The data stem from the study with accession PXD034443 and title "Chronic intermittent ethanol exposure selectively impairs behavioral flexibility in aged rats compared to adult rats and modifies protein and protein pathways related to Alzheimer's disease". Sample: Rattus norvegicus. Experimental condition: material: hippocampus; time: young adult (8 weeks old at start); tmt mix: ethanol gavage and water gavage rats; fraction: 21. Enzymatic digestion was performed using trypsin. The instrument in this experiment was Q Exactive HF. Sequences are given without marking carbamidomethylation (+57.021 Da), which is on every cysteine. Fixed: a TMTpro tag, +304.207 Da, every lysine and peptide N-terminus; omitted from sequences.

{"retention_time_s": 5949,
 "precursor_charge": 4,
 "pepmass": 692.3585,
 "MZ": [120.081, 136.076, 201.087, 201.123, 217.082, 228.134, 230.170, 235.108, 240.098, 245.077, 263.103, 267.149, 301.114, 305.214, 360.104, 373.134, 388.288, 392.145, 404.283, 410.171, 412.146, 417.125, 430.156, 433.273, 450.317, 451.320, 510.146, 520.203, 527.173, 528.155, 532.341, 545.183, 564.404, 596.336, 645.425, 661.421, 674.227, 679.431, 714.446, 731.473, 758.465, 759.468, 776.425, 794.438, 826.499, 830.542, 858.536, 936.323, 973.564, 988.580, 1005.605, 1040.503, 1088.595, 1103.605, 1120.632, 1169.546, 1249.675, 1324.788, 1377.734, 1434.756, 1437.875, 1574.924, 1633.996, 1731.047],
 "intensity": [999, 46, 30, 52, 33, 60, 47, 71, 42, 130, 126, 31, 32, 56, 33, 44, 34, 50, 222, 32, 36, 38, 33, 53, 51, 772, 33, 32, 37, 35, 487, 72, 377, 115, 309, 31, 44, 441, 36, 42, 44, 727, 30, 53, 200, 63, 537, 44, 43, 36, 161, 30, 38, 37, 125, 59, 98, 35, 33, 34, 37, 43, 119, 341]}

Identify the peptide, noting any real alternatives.
VQLNVFDEQGDEDFFDLK (99%)

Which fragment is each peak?
Imm-F: 120.08
internal DE-CO: 217.08
internal LN: 228.13
internal FD-CO: 235.11
internal DE: 245.08
internal FD: 263.10
internal QGD: 301.11
cleaved tag: 305.21
internal DED: 360.10
internal DEQ: 373.13
internal FDE: 392.15
b1: 404.28
internal DFF: 410.17
internal GDED: 417.13
internal DEQG: 430.16
y1: 451.32
internal FDEQ: 520.20
b2: 532.34
y2: 564.40
b3: 645.43
y3-H2O: 661.42
y3: 679.43
a4: 731.47
b4: 759.47
y4: 826.50
a5: 830.54
b5: 858.54
y5: 973.56
b6-NH3: 988.58
b6: 1005.61
y6: 1088.60
b7-NH3: 1103.61
b7: 1120.63
b8: 1249.68
b9: 1377.73
b10: 1434.76

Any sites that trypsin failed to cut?
None.

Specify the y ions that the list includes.
y1, y2, y3, y4, y5 and y6.

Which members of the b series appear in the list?
b1, b2, b3, b4, b5, b6, b7, b8, b9 and b10.

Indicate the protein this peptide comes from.
Protein diaphanous homolog 1 (Diaph1, F1M775), residues 360 to 377 (shared; other genes: 1).